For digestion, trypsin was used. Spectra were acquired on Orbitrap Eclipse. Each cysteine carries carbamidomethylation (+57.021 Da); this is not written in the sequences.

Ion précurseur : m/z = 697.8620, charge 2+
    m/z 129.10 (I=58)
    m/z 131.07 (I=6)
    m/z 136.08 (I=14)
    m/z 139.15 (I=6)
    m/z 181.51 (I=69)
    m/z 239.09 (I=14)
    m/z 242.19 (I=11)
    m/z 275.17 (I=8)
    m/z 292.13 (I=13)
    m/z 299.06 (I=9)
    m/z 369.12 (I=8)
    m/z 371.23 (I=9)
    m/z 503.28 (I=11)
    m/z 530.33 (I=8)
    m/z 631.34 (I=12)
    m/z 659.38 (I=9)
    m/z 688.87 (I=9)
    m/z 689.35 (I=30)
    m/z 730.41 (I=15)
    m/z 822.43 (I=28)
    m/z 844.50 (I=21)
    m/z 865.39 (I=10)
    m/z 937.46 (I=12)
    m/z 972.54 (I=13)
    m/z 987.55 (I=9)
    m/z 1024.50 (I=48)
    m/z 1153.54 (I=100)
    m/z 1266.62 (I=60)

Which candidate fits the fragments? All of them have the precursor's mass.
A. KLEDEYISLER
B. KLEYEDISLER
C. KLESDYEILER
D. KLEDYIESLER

C

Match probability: 0.99
Peak identities: 530.33 y4+ | 659.38 y5+ | 822.43 y6+ | 937.46 y7+ | 1024.50 y8+ | 1153.54 y9+ | 1266.62 y10+ | 242.19 b2+ | 371.23 b3+ | 865.39 b7+ | 689.35 precursor-NH3++ | 136.08 Imm-Y